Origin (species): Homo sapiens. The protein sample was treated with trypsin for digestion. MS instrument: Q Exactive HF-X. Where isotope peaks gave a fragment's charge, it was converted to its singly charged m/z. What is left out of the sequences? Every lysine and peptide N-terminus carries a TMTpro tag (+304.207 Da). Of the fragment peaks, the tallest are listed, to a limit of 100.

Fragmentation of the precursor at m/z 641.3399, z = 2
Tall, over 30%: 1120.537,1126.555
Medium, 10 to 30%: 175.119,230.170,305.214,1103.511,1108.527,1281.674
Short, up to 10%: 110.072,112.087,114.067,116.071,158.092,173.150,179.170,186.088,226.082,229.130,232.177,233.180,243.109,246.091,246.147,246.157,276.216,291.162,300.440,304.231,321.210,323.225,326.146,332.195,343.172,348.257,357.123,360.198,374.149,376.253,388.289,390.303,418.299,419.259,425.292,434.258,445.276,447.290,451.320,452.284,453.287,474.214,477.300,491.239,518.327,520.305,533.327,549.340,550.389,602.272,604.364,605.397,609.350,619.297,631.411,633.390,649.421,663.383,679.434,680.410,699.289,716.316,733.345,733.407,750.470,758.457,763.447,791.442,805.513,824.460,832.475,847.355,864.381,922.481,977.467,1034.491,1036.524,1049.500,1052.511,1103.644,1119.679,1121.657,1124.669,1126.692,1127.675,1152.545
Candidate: LMNQMNAR
Certainty: very strong, 99%
Other contenders: n/a
Formula: C46[13C]7H93N15[15N]2O15S2 | Calculated monoisotopic mass: 1280.6654 Da | Mass error: -0.1 ppm | Backbone bonds with an ion: 7 of 7 | Taxon: Homo sapiens
Explained peaks:
112.087	imm. R-NH3
158.092	y1-NH3+
175.119	y1+
229.130	y2-NH3+
246.157	y2+
305.214	cleaved tag
343.172	y3-NH3+
360.198	y3+
390.303	a1+
418.299	b1+
474.214	y4-NH3+
491.239	y4+
549.340	b2+
602.272	y5-NH3+
619.297	y5+
663.383	b3+
716.316	y6-NH3+
733.345	y6+
763.447	a4+
791.442	b4+
847.355	y7-NH3+
864.381	y7+
922.481	b5+
1036.524	b6+
1281.674	parent+